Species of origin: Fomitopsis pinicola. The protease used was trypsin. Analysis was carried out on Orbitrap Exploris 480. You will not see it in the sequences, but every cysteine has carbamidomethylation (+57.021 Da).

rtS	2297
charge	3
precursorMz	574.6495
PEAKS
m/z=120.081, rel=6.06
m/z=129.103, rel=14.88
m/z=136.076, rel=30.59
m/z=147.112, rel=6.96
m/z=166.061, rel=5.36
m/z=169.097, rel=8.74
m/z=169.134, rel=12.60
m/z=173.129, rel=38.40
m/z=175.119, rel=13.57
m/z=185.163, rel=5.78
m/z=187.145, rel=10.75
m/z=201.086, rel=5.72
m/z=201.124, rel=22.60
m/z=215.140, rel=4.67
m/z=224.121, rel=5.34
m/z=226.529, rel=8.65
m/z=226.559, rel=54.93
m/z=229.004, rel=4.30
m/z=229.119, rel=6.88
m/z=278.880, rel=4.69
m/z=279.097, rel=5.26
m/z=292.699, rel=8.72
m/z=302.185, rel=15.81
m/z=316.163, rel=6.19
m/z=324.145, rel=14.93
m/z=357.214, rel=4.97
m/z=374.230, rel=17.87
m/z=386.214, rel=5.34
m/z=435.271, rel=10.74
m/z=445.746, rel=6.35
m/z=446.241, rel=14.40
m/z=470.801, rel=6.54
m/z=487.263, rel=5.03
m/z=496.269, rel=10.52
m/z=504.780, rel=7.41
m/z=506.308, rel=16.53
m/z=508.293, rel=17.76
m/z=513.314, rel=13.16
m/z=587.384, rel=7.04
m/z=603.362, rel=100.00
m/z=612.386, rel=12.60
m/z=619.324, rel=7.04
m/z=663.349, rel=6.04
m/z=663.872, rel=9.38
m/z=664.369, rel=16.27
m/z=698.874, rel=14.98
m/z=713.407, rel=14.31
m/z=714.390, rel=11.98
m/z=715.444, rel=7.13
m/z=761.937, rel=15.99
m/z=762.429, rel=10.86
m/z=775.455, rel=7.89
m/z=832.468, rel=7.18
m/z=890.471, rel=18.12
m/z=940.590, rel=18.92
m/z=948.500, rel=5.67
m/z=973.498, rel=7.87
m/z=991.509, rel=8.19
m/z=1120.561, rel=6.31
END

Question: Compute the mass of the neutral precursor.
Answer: Take the m/z, subtract 1.00728, multiply what remains by 3, and you get 1720.927 Da.

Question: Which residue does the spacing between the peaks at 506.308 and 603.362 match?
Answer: The gap is 97.054, which matches proline (P), residue mass 97.053.

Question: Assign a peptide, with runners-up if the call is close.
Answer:
1. KRVEVYDTQPAFLR, 99%

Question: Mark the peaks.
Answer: imm F (120.081), imm Y (136.076), y1 (175.119), y5++ (302.185), y3 (435.271), b7++ (445.746), b8-H2O++ (487.263), b8++ (496.269), y4 (506.308), b4 (513.314), y5 (603.362), b5 (612.386), y6-NH3 (714.390), b6 (775.455), y7 (832.468), b7 (890.471)

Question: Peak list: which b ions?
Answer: b4, b5, b6, b7 and b8.